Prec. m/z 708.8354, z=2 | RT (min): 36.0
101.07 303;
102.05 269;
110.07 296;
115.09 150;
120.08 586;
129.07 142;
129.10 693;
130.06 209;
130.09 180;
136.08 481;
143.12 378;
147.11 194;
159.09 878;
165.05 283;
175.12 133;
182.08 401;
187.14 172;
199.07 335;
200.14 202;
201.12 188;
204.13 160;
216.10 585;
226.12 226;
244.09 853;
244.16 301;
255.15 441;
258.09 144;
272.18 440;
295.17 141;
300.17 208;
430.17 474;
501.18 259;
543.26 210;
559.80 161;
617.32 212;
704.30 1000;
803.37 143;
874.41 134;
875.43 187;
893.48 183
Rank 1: [Carbamidomethyl]-GEWLAVPC[Carbamidomethyl]QDGK
Reliability: 70%
Lower-ranked matches: none of these (30%)
Annotation: 147.11 [y1], 204.13 [y2], 704.30 [y6], 803.37 [y7], 874.41 [y8], 244.09 [b2], 430.17 [b3], 543.26 [b4], 129.10 [y1-H2O], 130.09 [y1-NH3], 216.10 [a2], 501.18 [int. PC[Carbamidomethyl]QD], 101.07 [immonium Q], 102.05 [immonium E], 159.09 [immonium W]

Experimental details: Sample conditions: genotype: wild type. Protein digestion was performed with trypsin. The data were collected using HCD fragmentation.